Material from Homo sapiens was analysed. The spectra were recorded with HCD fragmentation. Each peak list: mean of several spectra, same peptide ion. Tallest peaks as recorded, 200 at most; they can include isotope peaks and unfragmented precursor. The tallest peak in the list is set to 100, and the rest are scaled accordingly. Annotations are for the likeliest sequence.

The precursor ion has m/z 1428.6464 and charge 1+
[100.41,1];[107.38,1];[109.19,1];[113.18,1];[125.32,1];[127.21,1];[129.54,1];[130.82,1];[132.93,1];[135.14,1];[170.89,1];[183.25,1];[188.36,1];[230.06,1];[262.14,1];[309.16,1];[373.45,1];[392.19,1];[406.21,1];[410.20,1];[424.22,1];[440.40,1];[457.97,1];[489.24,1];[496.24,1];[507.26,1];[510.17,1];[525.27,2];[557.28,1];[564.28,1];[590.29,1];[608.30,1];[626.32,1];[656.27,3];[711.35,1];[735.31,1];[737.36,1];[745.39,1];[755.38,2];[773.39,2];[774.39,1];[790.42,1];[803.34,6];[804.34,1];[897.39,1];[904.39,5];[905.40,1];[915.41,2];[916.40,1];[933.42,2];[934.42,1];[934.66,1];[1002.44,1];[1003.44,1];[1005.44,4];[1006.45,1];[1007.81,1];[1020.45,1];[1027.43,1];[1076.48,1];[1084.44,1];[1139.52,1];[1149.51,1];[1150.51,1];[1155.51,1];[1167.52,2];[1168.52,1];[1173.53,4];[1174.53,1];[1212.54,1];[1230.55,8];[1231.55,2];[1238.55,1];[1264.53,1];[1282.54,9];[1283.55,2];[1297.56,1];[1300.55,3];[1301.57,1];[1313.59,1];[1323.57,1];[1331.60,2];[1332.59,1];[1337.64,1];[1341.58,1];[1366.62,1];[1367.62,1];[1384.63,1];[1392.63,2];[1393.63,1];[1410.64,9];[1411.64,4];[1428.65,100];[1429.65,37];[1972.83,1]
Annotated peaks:
y2 +DK 262.14
y4 +SF 496.24
y5 +C(cam) 656.27
y6 +F 803.34
y7 +T 904.39
y8 +T 1005.44
y9 +A 1076.48
y10 +P 1173.53
y11 +G 1230.55
y12 +T 1331.60
b5 424.22
b6 +T 525.27
b7 +T 626.32
b8 +F 773.39
b9 +C(cam) 933.42
b10 +S 1020.45
b11 +F 1167.52
b12 +D 1282.54
y10-18 1155.51
y11-18 1212.54
y12-18 1313.59
b6-18 507.26
b7-18 608.30
b8-18 755.38
b9-18 915.41
b10-18 1002.44
b11-18 1149.51
b12-18 1264.53
a8 745.39
a11 1139.52
prec-18 1410.64
prec 1428.65
internal C(cam)SFD 510.17
b8 iso1 774.39
y6 iso1 804.34
y7 iso1 905.40
b9-18 iso1 916.40
b9 iso1 934.42
b10-18 iso1 1003.44
y8 iso1 1006.45
b11-18 iso1 1150.51
b11 iso1 1168.52
y10 iso1 1174.53
y11 iso1 1231.55
b12 iso1 1283.55
y12 iso1 1332.59
prec-18 iso1 1411.64
prec iso1 1429.65
Suggested sequence: PTGPATTFC(cam)SFDK, almost certain
Formula: C63H93N15O21S
Calculated monoisotopic mass: 1427.6391 Da
Explained intensity: 91%
Bonds covered: 12 of 12